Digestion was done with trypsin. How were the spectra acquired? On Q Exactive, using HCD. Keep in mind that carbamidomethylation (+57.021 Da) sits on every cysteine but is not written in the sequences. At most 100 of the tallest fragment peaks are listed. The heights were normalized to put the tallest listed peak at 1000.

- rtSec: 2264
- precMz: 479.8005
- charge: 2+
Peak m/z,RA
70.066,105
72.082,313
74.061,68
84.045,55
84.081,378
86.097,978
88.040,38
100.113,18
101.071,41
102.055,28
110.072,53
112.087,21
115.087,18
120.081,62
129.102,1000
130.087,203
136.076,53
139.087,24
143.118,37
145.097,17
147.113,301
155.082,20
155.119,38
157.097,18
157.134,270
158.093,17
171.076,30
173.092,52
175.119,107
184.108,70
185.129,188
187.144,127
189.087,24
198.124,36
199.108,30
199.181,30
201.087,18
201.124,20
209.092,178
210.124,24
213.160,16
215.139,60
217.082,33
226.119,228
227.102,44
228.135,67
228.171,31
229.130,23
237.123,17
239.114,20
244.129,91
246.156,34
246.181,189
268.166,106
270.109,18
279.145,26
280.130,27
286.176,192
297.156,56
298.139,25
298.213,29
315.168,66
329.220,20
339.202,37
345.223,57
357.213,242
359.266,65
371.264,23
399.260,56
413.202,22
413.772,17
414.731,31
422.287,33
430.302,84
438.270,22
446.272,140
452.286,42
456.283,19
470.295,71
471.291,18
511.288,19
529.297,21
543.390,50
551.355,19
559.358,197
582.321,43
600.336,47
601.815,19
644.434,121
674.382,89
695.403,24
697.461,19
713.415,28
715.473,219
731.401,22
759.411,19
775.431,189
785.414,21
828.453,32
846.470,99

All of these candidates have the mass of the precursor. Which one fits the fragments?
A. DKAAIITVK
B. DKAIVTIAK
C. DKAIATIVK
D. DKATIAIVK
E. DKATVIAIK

D: DKATIAIVK. The b and y ions that match come to 9 for A, 6 for B, 11 for C, 14 for D and 7 for E.

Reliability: secure
Peak assignments: y_1 = 147.113 | y_2 = 246.181 | y_3 = 359.266 | y_4 = 430.302 | y_5 = 543.390 | y_6 = 644.434 | y_7 = 715.473 | y_8 2+ = 422.287 | b_2 = 244.129 | b_3 = 315.168 | b_5 = 529.297 | b_6 = 600.336 | b_7 = 713.415 | b_7 2+ = 357.213 | y_1-H2O = 129.102 | y_1-NH3 = 130.087 | y_2-H2O = 228.171 | y_7-H2O = 697.461 | y_8-NH3 2+ = 413.772 | b_2-H2O = 226.119 | b_2-NH3 = 227.102 | b_3-H2O = 297.156 | b_3-NH3 = 298.139 | b_5-H2O = 511.288 | b_6-H2O = 582.321 | b_7-H2O = 695.403 | a_1 = 88.040 | precursor-NH3 2+ = 471.291 | internal AT-CO = 145.097 | internal AT-H2O = 155.082 | internal IA-CO = 157.134 | internal AT = 173.092 | internal IA = 185.129 | internal TI-CO = 187.144 | internal IV = 213.160 | internal TI = 215.139 | internal ATI-H2O = 268.166 | internal ATI = 286.176 | internal IAI = 298.213 | internal TIAI = 399.260 | immonium V = 72.082 | immonium T = 74.061 | immonium K-NH3 = 84.081 | immonium L/I = 86.097